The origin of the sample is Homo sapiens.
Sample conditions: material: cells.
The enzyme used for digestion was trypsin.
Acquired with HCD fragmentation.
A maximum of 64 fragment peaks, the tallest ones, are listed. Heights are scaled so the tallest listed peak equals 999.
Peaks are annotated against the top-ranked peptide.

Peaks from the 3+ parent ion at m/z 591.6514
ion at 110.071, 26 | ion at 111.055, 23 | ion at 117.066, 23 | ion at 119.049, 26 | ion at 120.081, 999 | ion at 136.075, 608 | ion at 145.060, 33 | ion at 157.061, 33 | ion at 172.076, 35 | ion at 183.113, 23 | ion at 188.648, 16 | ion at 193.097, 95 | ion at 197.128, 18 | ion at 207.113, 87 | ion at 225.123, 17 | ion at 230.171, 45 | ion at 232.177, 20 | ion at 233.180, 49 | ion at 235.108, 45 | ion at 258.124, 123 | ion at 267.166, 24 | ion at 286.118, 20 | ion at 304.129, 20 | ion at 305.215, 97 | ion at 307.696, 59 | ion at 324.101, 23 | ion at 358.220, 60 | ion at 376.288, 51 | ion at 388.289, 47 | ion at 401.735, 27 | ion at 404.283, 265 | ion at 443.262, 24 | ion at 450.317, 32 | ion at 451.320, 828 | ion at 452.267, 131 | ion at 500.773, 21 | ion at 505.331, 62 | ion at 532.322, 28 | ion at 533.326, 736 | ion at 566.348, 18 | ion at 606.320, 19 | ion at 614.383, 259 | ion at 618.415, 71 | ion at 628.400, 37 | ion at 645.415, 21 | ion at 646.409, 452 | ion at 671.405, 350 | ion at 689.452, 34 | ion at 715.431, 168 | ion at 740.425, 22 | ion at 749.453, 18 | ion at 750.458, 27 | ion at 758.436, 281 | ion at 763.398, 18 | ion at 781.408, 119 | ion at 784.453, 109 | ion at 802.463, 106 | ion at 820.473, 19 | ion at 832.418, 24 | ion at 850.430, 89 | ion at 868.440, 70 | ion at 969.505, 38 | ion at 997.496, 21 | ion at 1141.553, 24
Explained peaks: y1 (451.320), y2 (566.348), b1 (404.283), b2 (533.326), b3 (646.409), b3-H2O (628.400), b4-H2O (715.431), a1 (376.288), a2 (505.331), a3 (618.415), intact tag (305.215)
Assignment: (+304.21)-VELSESEEDK(+304.21)
Estimated confidence: good
Lower-ranked matches: (+304.21)-VELSSEEEDK(+304.21), speculative
Mass error: -0.7 ppm
Share of listed intensity explained: 38%
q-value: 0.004
Species: Homo sapiens